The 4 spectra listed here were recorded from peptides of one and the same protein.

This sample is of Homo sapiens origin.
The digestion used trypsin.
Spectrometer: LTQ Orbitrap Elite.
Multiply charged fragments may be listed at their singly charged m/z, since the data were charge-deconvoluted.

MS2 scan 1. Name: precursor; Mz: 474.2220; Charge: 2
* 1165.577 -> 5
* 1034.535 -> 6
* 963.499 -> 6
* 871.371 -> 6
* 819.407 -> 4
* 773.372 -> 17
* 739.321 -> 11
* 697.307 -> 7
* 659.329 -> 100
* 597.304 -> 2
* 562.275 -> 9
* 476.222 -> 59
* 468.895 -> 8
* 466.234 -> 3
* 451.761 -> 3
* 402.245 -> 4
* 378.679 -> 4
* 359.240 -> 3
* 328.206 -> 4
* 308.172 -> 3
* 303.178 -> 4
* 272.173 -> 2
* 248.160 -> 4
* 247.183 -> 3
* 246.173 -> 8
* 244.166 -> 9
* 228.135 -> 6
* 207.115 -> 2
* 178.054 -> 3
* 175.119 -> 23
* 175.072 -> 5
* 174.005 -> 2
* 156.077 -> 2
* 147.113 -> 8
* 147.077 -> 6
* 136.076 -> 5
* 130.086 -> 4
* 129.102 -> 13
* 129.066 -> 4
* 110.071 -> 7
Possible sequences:
  SSNPC(cam)VQR: 0.99
Fragment ions:
* 1165.577 -> 5 unassigned
* 1034.535 -> 6 unassigned
* 963.499 -> 6 unassigned
* 871.371 -> 6 unassigned
* 819.407 -> 4 unassigned
* 773.372 -> 17 y6
* 739.321 -> 11 unassigned
* 697.307 -> 7 unassigned
* 659.329 -> 100 y5
* 597.304 -> 2 unassigned
* 562.275 -> 9 y4
* 476.222 -> 59 unassigned
* 468.895 -> 8 unassigned
* 466.234 -> 3 unassigned
* 451.761 -> 3 unassigned
* 402.245 -> 4 y3
* 378.679 -> 4 y6-NH3²⁺
* 359.240 -> 3 unassigned
* 328.206 -> 4 unassigned
* 308.172 -> 3 unassigned
* 303.178 -> 4 y2
* 272.173 -> 2 unassigned
* 248.160 -> 4 unassigned
* 247.183 -> 3 unassigned
* 246.173 -> 8 unassigned
* 244.166 -> 9 unassigned
* 228.135 -> 6 internal VQ
* 207.115 -> 2 unassigned
* 178.054 -> 3 unassigned
* 175.119 -> 23 y1
* 175.072 -> 5 b2
* 174.005 -> 2 unassigned
* 156.077 -> 2 unassigned
* 147.113 -> 8 unassigned
* 147.077 -> 6 a2
* 136.076 -> 5 unassigned
* 130.086 -> 4 unassigned
* 129.102 -> 13 unassigned
* 129.066 -> 4 unassigned
* 110.071 -> 7 unassigned

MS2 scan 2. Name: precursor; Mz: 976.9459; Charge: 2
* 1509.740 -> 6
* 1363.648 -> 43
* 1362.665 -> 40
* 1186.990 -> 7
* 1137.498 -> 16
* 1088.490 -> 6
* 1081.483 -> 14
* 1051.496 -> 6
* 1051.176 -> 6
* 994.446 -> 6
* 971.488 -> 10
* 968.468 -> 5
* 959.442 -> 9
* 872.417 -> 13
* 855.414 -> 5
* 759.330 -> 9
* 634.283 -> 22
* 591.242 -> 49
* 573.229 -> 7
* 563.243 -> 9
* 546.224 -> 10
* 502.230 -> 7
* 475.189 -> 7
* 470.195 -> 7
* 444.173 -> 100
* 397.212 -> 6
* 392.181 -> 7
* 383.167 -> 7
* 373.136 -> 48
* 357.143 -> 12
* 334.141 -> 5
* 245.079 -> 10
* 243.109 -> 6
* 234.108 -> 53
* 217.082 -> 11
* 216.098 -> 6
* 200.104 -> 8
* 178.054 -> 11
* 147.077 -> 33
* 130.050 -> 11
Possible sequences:
  DEQAFPALSSSSVNQSASQ: 0.99
Fragment ions:
* 1509.740 -> 6 y15
* 1363.648 -> 43 unassigned
* 1362.665 -> 40 y14
* 1186.990 -> 7 unassigned
* 1137.498 -> 16 unassigned
* 1088.490 -> 6 unassigned
* 1081.483 -> 14 y11
* 1051.496 -> 6 unassigned
* 1051.176 -> 6 unassigned
* 994.446 -> 6 y10
* 971.488 -> 10 unassigned
* 968.468 -> 5 unassigned
* 959.442 -> 9 b9
* 872.417 -> 13 b8
* 855.414 -> 5 unassigned
* 759.330 -> 9 b7
* 634.283 -> 22 y6
* 591.242 -> 49 b5
* 573.229 -> 7 b5-H2O
* 563.243 -> 9 unassigned
* 546.224 -> 10 unassigned
* 502.230 -> 7 y5-H2O
* 475.189 -> 7 unassigned
* 470.195 -> 7 unassigned
* 444.173 -> 100 b4
* 397.212 -> 6 unassigned
* 392.181 -> 7 y4
* 383.167 -> 7 unassigned
* 373.136 -> 48 b3
* 357.143 -> 12 unassigned
* 334.141 -> 5 unassigned
* 245.079 -> 10 b2
* 243.109 -> 6 internal NQ
* 234.108 -> 53 y2
* 217.082 -> 11 a2
* 216.098 -> 6 y2-H2O
* 200.104 -> 8 internal QA
* 178.054 -> 11 unassigned
* 147.077 -> 33 y1
* 130.050 -> 11 y1-NH3

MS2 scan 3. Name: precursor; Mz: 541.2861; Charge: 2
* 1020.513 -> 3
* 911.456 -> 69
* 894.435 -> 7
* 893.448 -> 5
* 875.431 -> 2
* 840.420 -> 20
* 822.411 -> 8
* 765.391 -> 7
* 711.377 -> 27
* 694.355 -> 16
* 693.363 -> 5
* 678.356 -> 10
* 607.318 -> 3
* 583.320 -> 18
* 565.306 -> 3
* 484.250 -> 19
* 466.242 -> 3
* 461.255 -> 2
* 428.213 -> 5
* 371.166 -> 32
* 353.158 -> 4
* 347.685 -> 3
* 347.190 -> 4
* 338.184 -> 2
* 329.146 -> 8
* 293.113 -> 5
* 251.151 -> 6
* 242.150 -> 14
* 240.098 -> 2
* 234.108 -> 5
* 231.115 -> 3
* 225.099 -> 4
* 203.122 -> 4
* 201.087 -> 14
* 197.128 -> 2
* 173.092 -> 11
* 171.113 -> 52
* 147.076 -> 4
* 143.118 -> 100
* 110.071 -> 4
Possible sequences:
  AVAEQVLHSQ: 0.99
Fragment ions:
* 1020.513 -> 3 unassigned
* 911.456 -> 69 y8
* 894.435 -> 7 y8-NH3
* 893.448 -> 5 y8-H2O
* 875.431 -> 2 unassigned
* 840.420 -> 20 y7
* 822.411 -> 8 y7-H2O
* 765.391 -> 7 unassigned
* 711.377 -> 27 y6
* 694.355 -> 16 y6-NH3
* 693.363 -> 5 y6-H2O
* 678.356 -> 10 unassigned
* 607.318 -> 3 unassigned
* 583.320 -> 18 y5
* 565.306 -> 3 y5-H2O
* 484.250 -> 19 y4
* 466.242 -> 3 y4-H2O
* 461.255 -> 2 unassigned
* 428.213 -> 5 internal VAEQ
* 371.166 -> 32 y3
* 353.158 -> 4 y3-H2O
* 347.685 -> 3 unassigned
* 347.190 -> 4 y6-H2O²⁺
* 338.184 -> 2 internal LHS
* 329.146 -> 8 internal AEQ
* 293.113 -> 5 unassigned
* 251.151 -> 6 internal LH
* 242.150 -> 14 b3
* 240.098 -> 2 unassigned
* 234.108 -> 5 y2
* 231.115 -> 3 unassigned
* 225.099 -> 4 internal HS
* 203.122 -> 4 unassigned
* 201.087 -> 14 internal AE
* 197.128 -> 2 unassigned
* 173.092 -> 11 internal AE-CO
* 171.113 -> 52 b2
* 147.076 -> 4 y1
* 143.118 -> 100 a2
* 110.071 -> 4 immonium H

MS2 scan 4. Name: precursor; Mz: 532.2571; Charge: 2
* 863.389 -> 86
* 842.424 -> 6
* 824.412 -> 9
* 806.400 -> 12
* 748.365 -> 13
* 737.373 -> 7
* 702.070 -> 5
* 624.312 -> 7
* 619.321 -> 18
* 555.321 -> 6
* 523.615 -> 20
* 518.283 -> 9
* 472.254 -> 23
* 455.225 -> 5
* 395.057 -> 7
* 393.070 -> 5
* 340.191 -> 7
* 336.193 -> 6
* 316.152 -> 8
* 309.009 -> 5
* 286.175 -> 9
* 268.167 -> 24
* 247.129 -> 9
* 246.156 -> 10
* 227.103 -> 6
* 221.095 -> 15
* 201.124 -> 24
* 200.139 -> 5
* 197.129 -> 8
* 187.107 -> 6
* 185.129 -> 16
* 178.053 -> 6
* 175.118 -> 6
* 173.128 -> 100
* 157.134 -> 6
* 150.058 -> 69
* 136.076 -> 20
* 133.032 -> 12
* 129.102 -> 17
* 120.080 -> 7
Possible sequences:
  TVDEFPEAR: 0.99
Fragment ions:
* 863.389 -> 86 y7
* 842.424 -> 6 unassigned
* 824.412 -> 9 unassigned
* 806.400 -> 12 unassigned
* 748.365 -> 13 y6
* 737.373 -> 7 unassigned
* 702.070 -> 5 unassigned
* 624.312 -> 7 unassigned
* 619.321 -> 18 y5
* 555.321 -> 6 unassigned
* 523.615 -> 20 unassigned
* 518.283 -> 9 unassigned
* 472.254 -> 23 y4
* 455.225 -> 5 y4-NH3
* 395.057 -> 7 unassigned
* 393.070 -> 5 unassigned
* 340.191 -> 7 unassigned
* 336.193 -> 6 unassigned
* 316.152 -> 8 b3
* 309.009 -> 5 unassigned
* 286.175 -> 9 unassigned
* 268.167 -> 24 unassigned
* 247.129 -> 9 unassigned
* 246.156 -> 10 y2
* 227.103 -> 6 internal PE
* 221.095 -> 15 unassigned
* 201.124 -> 24 b2
* 200.139 -> 5 unassigned
* 197.129 -> 8 unassigned
* 187.107 -> 6 unassigned
* 185.129 -> 16 unassigned
* 178.053 -> 6 unassigned
* 175.118 -> 6 y1
* 173.128 -> 100 a2
* 157.134 -> 6 unassigned
* 150.058 -> 69 unassigned
* 136.076 -> 20 unassigned
* 133.032 -> 12 unassigned
* 129.102 -> 17 unassigned
* 120.080 -> 7 immonium F

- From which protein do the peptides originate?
  OTU domain-containing protein 4 (OTUD4, Q01804).

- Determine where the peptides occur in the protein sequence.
  AVAEQVLHSQ (49-58), DEQAFPALSSSSVNQSASQ (466-484), SSNPCVQR (485-492), TVDEFPEAR (908-916).

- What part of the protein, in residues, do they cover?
  4% coverage, from 46 of 1114 residues.